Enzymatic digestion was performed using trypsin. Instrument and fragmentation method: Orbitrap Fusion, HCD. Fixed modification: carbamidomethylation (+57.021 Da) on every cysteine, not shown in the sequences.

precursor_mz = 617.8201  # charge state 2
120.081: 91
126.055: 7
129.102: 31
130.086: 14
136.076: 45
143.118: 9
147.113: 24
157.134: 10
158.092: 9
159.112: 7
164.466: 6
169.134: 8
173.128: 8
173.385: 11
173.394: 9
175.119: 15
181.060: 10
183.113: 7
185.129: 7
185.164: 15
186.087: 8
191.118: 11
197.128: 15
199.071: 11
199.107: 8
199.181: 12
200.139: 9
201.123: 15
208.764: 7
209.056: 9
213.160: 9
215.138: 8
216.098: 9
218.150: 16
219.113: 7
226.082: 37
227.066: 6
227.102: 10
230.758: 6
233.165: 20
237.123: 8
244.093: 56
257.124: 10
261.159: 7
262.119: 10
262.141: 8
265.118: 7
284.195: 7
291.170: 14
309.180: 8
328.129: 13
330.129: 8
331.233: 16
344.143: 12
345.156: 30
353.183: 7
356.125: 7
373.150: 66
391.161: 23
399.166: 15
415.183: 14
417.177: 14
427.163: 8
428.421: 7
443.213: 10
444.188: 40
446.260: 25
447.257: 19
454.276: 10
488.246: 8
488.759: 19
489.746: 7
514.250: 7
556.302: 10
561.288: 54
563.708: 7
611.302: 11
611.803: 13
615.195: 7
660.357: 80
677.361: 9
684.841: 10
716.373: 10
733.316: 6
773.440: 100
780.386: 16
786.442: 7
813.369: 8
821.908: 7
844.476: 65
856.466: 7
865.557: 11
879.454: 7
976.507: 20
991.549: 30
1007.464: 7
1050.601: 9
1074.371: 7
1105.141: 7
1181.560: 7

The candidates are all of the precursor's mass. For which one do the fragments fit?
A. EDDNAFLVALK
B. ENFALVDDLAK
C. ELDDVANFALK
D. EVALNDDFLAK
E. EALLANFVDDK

B fits best. Compare the matched b and y ions: 2 for A, 11 for B, 2 for C, 3 for D and 2 for E.

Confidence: confident, 99%
Ion assignments:
y1: 147.113
y2: 218.150
y3: 331.233
y4: 446.260
y5: 561.288
y6: 660.357
y7: 773.440
y8: 844.476
y9: 991.549
b2: 244.093
b3: 391.161
y1-H2O: 129.102
y1-NH3: 130.086
y2-H2O: 200.139
y2-NH3: 201.123
b2-H2O: 226.082
b2-NH3: 227.066
b3-H2O: 373.150
b4-H2O: 444.188
a2: 216.098
int AL-CO: 157.134
int AL: 185.129
int LV-CO: 185.164
int FA-CO: 191.118
int LV: 213.160
int FA: 219.113
int NF: 262.119
int ALV: 284.195
int VDD: 330.129
int DDL: 344.143
int DDLA: 415.183
int LVDD: 443.213
imm. F: 120.081